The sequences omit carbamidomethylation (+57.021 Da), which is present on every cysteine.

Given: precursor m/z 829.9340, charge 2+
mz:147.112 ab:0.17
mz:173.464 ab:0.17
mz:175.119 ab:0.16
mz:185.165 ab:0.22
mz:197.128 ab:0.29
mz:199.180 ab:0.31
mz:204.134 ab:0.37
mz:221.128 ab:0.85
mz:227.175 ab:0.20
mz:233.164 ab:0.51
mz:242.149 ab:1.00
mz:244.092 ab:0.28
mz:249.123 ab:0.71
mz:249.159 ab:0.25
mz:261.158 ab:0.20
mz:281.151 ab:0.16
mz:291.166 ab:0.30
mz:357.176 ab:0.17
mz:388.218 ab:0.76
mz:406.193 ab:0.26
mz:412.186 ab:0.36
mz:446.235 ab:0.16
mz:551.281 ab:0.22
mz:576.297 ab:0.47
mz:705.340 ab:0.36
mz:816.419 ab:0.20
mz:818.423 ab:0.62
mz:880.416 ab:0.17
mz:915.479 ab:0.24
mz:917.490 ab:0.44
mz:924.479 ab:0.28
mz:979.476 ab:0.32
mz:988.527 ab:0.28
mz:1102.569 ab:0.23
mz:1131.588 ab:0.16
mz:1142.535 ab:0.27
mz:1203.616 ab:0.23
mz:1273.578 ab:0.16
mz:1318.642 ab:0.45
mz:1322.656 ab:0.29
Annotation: y1 (147.112) | y2 (204.134) | b3 (242.149) | y3 (291.166) | y4 (406.193) | y6 (576.297) | y7 (705.340) | y8 (818.423) | y9 (917.490) | y10 (988.527) | y11 (1102.569) | y12 (1203.616) | y13 (1318.642)
Best candidate: GALVDTNAVIEGLDSGK (confident, 99%)
Calculated mass: 1657.8523 Da; Error: +0.7 ppm; Intensity explained: 39%; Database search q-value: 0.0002

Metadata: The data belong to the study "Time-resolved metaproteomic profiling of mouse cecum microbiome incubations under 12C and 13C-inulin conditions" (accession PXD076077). The proteins had been digested by trypsin. The fragmentation method was HCD, and the measurements were made on Orbitrap Fusion.